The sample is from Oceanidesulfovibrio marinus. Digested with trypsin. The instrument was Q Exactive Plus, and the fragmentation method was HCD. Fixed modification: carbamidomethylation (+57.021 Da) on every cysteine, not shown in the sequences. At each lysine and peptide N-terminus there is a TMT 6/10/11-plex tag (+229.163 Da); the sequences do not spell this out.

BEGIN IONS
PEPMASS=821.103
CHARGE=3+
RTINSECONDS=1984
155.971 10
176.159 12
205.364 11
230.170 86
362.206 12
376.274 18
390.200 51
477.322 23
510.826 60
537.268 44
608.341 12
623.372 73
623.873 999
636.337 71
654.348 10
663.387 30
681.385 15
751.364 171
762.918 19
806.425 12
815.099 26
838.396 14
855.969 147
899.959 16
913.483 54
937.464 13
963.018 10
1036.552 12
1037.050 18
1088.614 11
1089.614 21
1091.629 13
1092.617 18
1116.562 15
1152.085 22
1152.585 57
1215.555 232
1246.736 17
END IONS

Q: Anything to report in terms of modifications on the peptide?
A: Yes. Reportable: deamidation on N4.

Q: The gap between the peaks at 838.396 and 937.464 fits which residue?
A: The gap comes to 99.068. The residue that fits is valine (V), residue mass 99.068.

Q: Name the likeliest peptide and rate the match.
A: CFVN[+0.9840]SVYDPEKGETK
Assignment confidence: firm

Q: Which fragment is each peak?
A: 623.873 -> y7(2+), 1215.555 -> b8, 751.364 -> b4, 855.969 -> y11(2+), 230.170 -> intact tag, 636.337 -> b3, 510.826 -> y5(2+), 913.483 -> y12(2+), 390.200 -> b1, 537.268 -> b2, 663.387 -> y4, 815.099 -> prec-H2O(3+), 477.322 -> y2, 762.918 -> y9(2+), 376.274 -> y1, 1037.050 -> y14(2+) isotope, 1246.736 -> y7, 899.959 -> b11(2+), 681.385 -> y8(2+), 838.396 -> b5, 937.464 -> b6, 362.206 -> a1, 608.341 -> a3, 1036.552 -> y14(2+), 963.018 -> y13(2+)

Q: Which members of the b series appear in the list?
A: b1, b2, b3, b4, b5, b6, b8 and b11.

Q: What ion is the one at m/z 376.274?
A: For m/z 376.274, the assignment is y1: the last residue (K), charge 1+.